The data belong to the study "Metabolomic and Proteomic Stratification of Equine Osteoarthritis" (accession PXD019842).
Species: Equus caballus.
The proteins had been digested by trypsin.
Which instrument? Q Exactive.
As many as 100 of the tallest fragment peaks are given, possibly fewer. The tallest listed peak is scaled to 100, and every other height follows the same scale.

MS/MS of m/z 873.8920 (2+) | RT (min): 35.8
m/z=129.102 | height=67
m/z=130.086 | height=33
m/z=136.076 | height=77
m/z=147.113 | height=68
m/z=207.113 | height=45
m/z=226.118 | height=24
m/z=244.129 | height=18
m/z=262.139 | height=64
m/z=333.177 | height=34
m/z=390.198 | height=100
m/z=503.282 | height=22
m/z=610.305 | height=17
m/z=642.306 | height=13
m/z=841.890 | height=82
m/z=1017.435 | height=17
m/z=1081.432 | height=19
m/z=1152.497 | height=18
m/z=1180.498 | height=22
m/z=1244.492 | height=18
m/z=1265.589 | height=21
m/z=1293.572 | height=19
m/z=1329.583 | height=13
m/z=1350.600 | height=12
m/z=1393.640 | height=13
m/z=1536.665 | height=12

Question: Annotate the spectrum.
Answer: y1 at 147.113, y2 at 262.139, y3 at 333.177, y4 at 390.198, y5 at 503.282, y11^2+ at 642.306, b9 at 1081.432, b10 at 1244.492, y1-H2O at 129.102, y1-NH3 at 130.086, y2-H2O at 244.129, y11-H2O at 1265.589, y11-CH4SO^2+ at 610.305, b9-CH4SO at 1017.435, b10-CH4SO at 1180.498, b12-CH4SO at 1350.600, b14-CH4SO at 1536.665, a2 at 207.113, p-CH4SO^2+ at 841.890, imm Y at 136.076

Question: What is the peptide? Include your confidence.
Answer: AYNDM[+15.9949]REANYIGADK [almost certain]

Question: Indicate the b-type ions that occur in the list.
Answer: b9 and b10.

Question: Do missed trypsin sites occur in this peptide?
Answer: 1 (after R6).